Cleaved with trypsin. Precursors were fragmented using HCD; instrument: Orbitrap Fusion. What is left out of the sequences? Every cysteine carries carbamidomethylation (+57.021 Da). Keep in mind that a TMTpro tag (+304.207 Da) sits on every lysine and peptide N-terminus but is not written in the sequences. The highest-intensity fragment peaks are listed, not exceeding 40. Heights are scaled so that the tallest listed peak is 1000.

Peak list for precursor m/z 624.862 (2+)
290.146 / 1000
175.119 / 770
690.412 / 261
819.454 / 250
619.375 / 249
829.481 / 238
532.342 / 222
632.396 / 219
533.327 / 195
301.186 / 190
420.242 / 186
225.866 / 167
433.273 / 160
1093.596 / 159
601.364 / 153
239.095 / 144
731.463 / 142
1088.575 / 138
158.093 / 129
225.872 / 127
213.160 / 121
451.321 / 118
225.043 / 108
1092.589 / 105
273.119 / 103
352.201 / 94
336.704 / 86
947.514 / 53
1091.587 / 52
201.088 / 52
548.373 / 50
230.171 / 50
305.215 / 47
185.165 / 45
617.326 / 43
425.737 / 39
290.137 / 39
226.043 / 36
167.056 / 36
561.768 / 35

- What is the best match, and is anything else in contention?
  DLVVIDDR
How sure: firm, 98%

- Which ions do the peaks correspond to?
  y(1) 175.119
y(2) 290.146
y(5) 617.326
y(7) 829.481
b(1) 420.242
b(2) 533.327
b(3) 632.396
b(4) 731.463
y(1)-NH3 158.093
y(2)-NH3 273.119
int. LV-CO 185.165
int. LV 213.160
intact tag 305.215

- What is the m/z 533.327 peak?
  The ion observed at m/z 533.327 is b(2). It represents the first 2 residues (DL), charge 1+.

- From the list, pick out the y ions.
  y1, y2, y5 and y7.

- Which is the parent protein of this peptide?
  FIG4 phosphoinositide 5-phosphatase (Fig4, A6KTC8), residues 48 to 55.